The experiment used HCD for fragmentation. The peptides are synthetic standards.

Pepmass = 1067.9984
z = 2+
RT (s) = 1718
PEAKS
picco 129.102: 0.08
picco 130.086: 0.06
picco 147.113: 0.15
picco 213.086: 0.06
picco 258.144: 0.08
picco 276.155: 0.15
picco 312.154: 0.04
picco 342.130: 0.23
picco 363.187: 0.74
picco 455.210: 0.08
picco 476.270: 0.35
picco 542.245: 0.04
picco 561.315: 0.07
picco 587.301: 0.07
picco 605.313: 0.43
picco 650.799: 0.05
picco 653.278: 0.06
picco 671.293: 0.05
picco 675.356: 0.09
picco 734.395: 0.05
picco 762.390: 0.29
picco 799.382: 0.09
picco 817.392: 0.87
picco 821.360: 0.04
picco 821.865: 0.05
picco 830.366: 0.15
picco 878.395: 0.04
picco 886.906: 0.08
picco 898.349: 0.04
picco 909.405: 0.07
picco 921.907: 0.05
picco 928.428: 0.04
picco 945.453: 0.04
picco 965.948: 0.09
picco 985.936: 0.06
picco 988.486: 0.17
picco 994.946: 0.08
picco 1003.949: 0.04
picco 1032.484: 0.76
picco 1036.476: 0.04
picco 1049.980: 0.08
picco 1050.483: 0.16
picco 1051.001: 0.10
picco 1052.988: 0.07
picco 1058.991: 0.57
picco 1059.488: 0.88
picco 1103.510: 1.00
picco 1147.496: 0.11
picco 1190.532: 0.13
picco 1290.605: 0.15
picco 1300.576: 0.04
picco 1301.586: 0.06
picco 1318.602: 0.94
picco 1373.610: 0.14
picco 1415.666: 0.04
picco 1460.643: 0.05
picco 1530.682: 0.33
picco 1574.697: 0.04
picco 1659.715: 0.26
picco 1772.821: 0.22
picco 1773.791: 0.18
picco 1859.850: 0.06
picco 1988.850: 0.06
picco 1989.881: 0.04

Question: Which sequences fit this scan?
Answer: GFLSRNSPEDSQPDEISEK, probability 99%

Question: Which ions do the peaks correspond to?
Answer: 129.102 is y1-H2O; 130.086 is y1-NH3; 147.113 is y1; 213.086 is internal PD; 258.144 is y2-H2O; 276.155 is y2; 342.130 is internal PED; 363.187 is y3; 476.270 is y4; 542.245 is internal PDEIS; 561.315 is b5; 587.301 is y5-H2O; 605.313 is y5; 650.799 is b12-H2O(2+); 675.356 is b6; 734.395 is a7; 762.390 is b7; 799.382 is y7-H2O; 817.392 is y7; 821.360 is b15-H2O(2+); 821.865 is b15-H2O(2+) M+1; 830.366 is b15(2+); 878.395 is b16-NH3(2+); 886.906 is b16(2+); 909.405 is y16(2+); 921.907 is b17-NH3(2+); 928.428 is y8-NH3; 945.453 is y8; 965.948 is y17(2+); 985.936 is b18-H2O(2+); 988.486 is b9; 994.946 is b18(2+); 1032.484 is y9; 1058.991 is parent-H2O(2+); 1059.488 is parent-NH3(2+); 1103.510 is b10; 1147.496 is y10; 1190.532 is b11; 1290.605 is a12; 1300.576 is b12-H2O; 1301.586 is b12-NH3; 1318.602 is b12; 1373.610 is y12; 1415.666 is b13; 1460.643 is y13; 1530.682 is b14; 1574.697 is y14; 1659.715 is b15; 1772.821 is b16; 1859.850 is b17

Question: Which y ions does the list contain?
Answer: y1, y2, y3, y4, y5, y7, y8, y9, y10, y12, y13, y14, y16 and y17.

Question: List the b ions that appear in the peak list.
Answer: b5, b6, b7, b9, b10, b11, b12, b13, b14, b15, b16, b17 and b18.

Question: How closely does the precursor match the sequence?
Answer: theoretical_mz=1067.9980; error=+0.4 ppm.

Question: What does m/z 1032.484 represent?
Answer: Peak m/z 1032.484 -> y9: the last 9 residues (SQPDEISEK), charge 1+.